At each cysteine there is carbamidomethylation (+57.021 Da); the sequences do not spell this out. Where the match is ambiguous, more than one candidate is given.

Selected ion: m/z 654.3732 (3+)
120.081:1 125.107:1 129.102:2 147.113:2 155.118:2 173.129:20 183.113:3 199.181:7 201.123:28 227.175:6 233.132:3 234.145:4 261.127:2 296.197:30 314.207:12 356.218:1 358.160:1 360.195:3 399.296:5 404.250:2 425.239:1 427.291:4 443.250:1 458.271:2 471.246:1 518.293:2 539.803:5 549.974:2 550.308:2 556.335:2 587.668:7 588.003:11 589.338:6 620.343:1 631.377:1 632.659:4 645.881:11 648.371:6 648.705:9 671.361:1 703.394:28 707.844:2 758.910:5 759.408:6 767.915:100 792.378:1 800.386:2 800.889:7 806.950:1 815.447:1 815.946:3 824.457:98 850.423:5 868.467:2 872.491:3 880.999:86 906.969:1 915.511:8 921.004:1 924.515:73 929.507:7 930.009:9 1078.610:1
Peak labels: 147.113 [y1], 234.145 [y2], 404.250 [y4], 518.293 [y5], 631.377 [y6], 458.271 [y8++], 1078.610 [y9], 539.803 [y9++], 589.338 [y10++], 645.881 [y11++], 703.394 [y12++], 767.915 [y13++], 824.457 [y14++], 549.974 [y14+++], 880.999 [y15++], 587.668 [y15+++], 924.515 [y16++], 201.123 [b2], 314.207 [b3], 427.291 [b4], 556.335 [b5], 671.361 [b6], 129.102 [y1-H2O], 758.910 [y13-H2O++], 759.408 [y13-NH3++], 815.447 [y14-H2O++], 815.946 [y14-NH3++], 872.491 [y15-NH3++], 915.511 [y16-H2O++], 183.113 [b2-H2O], 296.197 [b3-H2O], 173.129 [a2], 399.296 [a4], 648.371 [p-H2O+++], 199.181 [int(LL-CO)], 227.175 [int(LL)], 356.218 [int(LLE)], 358.160 [int(LED)], 443.250 [int(SLLE)], 471.246 [int(LLED)], 550.308 [y14+++ M+1], 588.003 [y15+++ M+1], 648.705 [p-H2O+++ M+1]
Match: LSLLEDIVYRQLNGLSK - 99%
Modifications: none
Formula: C88H149N23O27
Calculated mass: 1960.0993 Da
Precursor error: -0.8 ppm
Matched intensity: 91%
Residues whose order the peaks leave open: R10-Q11, G14-L15

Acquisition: Which fragmentation method? HCD. The sample consists of synthetic peptides.